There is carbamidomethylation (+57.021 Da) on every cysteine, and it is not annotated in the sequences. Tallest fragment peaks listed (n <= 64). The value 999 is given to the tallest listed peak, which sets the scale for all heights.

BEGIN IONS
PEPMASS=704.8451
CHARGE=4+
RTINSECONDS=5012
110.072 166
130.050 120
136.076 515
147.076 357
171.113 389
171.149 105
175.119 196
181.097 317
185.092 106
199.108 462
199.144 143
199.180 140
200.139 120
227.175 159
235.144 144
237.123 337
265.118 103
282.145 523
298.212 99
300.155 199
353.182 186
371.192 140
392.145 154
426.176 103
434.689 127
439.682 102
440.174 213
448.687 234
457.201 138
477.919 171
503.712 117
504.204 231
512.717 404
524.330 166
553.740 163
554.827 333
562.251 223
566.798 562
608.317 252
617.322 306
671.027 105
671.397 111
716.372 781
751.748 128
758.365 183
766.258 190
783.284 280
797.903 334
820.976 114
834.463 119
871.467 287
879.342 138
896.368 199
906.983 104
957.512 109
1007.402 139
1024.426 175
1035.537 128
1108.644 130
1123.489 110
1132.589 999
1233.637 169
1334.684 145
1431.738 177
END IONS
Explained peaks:
y(1) 175.119
y(4) 524.330
y(5) 671.397
y(6) 834.463
y(8) 1035.537
y(9) 1132.589
y(9) 2+ 566.798
y(10) 1233.637
y(10) 2+ 617.322
y(11) 1334.684
y(12) 1431.738
y(12) 2+ 716.372
y(12) 3+ 477.919
y(13) 2+ 797.903
b(6) 783.284
b(6) 2+ 392.145
b(7) 896.368
b(7) 2+ 448.687
b(8) 1024.426
b(8) 2+ 512.717
b(9) 1123.489
b(9) 2+ 562.251
y(10)-H2O 2+ 608.317
b(6)-NH3 766.258
b(7)-NH3 879.342
b(7)-H2O 2+ 439.682
b(7)-NH3 2+ 440.174
b(8)-NH3 1007.402
b(8)-H2O 2+ 503.712
b(8)-NH3 2+ 504.204
b(9)-NH3 2+ 553.740
int. PT-CO 171.113
int. VV-CO 171.149
int. PT-H2O 181.097
int. PS 185.092
int. PT 199.108
int. VV 199.144
int. PTT-H2O 282.145
int. PTT 300.155
immonium H 110.072
immonium Y 136.076
Sequences that fit:
1. QHQDCNLQVVYPTTPSNYFHVLR, 99%
Mods: only the fixed ones; Calculated monoisotopic mass: 2815.3500 Da; Error: +0.4 ppm; Share of listed intensity explained: 74%; Bonds covered: 14 of 22; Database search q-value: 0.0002; Species: Phaffia rhodozyma; Measured neutral mass: 2815.351 Da; Stretches of unproven order: Q1-N6, S16-N17, H20-L22

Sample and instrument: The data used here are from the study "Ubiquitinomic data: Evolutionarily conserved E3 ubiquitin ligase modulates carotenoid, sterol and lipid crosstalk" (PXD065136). Species of origin: Phaffia rhodozyma. Experimental condition: strain: CBS 6938; genotype: wild type; material: cells; time: 12 h culture; extract: K-ε-GG ubiquitin remnant peptide enrichment. Digestion was done with trypsin. MS/MS on Q Exactive HF-X, fragmentation by HCD.